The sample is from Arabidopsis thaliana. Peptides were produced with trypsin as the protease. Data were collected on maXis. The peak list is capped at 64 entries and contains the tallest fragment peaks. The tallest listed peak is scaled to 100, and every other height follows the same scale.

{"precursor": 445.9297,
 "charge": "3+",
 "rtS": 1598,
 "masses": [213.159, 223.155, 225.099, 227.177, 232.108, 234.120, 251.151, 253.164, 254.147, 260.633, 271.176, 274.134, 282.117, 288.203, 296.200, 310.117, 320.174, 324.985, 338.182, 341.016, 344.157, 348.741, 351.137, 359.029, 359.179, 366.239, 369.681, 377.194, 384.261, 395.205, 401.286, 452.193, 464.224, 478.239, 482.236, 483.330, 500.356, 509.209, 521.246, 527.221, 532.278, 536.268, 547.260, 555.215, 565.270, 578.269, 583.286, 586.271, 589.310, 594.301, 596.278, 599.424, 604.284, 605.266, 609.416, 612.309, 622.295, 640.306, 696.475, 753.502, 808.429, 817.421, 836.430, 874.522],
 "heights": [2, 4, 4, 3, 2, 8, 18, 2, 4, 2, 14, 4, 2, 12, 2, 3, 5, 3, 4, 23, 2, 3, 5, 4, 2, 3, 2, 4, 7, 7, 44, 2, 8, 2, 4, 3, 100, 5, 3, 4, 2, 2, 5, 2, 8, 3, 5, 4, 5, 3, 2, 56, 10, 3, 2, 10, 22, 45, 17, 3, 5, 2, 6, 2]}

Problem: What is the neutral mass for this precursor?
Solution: 1334.767 Da, obtained as 3 × (m/z − 1.00728).

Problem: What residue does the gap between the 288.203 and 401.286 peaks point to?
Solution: A residue mass of 113.084, that of leucine or isoleucine (L/I), matches the observed gap of 113.083.

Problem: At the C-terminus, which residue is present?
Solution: Arginine, written R.

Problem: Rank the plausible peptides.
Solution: {"LHSGSTGPVVIIR": "99%"}

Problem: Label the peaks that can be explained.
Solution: y2 at 288.203; y3 at 401.286; y4 at 500.356; y5 at 599.424; y6 at 696.475; y6^2+ at 348.741; y7 at 753.502; b2 at 251.151; b3 at 338.182; b4 at 395.205; b5 at 482.236; b6 at 583.286; b7 at 640.306; b9 at 836.430; y2-NH3 at 271.176; y3-NH3 at 384.261; y4-NH3 at 483.330; b3-H2O at 320.174; b4-H2O at 377.194; b5-H2O at 464.224; b6-H2O at 565.270; b7-H2O at 622.295; a2 at 223.155; a7 at 612.309; a9 at 808.429; internal-VI at 213.159; internal-HS at 225.099; internal-II at 227.177; internal-HSG at 282.117

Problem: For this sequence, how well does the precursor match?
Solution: From the calculated m/z, 445.9296, an error of +0.2 ppm follows.

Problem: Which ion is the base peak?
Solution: The annotation at m/z 500.356 is y4, which stands for the last 4 residues (VIIR), charge 1+.

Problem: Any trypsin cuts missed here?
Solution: Count: 0.

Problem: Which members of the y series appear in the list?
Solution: y2, y3, y4, y5, y6 and y7.